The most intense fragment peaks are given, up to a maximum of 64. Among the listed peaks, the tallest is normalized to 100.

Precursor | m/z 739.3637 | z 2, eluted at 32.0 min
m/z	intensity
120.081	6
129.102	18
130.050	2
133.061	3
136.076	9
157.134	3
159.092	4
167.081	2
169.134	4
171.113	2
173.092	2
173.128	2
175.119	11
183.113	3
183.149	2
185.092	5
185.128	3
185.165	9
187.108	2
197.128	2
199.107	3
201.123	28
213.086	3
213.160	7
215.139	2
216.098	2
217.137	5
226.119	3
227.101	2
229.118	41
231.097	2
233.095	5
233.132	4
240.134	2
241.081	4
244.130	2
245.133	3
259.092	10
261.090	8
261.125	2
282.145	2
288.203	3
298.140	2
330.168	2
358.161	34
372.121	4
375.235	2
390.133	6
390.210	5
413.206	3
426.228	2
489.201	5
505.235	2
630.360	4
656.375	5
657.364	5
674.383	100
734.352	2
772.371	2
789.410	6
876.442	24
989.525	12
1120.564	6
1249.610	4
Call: VEEMISDPTTSIR, almost certain
Calculated mass: 1476.7130 Da
Precursor error: -0.1 ppm
Matched intensity: 73%
Bond coverage: 9 of 12
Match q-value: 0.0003
Protein: non-chaperonin molecular chaperone ATPase (AA0117_g8627, A0A177DPM7)
Residues: 554-566
Order not shown by the fragments: V1-E2, P8-T10
Assignments:
ion	m/z
y1	175.119
y2	288.203
y3	375.235
y6	674.383
y7	789.410
y8	876.442
y9	989.525
y10	1120.564
y11	1249.610
b2	229.118
b3	358.161
b4	489.201
y6-H2O	656.375
a2	201.123
a3	330.168
int PT-CO	171.113
int DP-CO	185.092
int PT	199.107
int DP	213.086
int MI-CO	217.137
int EE-CO	231.097
int EM-CO	233.095
int EE-H2O	241.081
int MI	245.133
int EE	259.092
int EM	261.090
int EEM-H2O	372.121
int EEM	390.133
int ISDP	413.206

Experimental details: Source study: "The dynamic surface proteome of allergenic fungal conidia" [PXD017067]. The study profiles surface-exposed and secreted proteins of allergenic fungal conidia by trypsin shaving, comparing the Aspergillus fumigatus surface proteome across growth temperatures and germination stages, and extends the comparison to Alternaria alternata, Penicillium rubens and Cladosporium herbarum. The sample: organism: Alternaria alternata; material: resting conidia. Digested with trypsin. Instrument: Q Exactive.